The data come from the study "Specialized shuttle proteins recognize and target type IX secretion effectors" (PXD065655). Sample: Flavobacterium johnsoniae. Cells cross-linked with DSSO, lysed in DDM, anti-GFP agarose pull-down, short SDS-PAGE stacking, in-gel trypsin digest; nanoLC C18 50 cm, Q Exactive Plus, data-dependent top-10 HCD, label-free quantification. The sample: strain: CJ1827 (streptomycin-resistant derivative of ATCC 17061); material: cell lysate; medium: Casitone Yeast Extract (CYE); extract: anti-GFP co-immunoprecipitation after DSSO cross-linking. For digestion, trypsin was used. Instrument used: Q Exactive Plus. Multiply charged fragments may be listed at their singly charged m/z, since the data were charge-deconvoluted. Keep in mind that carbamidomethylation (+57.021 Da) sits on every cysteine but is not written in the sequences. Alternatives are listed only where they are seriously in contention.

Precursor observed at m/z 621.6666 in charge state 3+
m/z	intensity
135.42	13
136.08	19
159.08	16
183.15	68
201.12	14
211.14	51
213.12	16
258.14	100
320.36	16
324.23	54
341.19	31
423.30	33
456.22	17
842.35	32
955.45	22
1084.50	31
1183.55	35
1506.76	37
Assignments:
mz,ion
201.12,b2
Peptide: SLTVNDANDVKIEFVAK (0.60); alternatively other (0.40)
Measured neutral mass: 1861.978 Da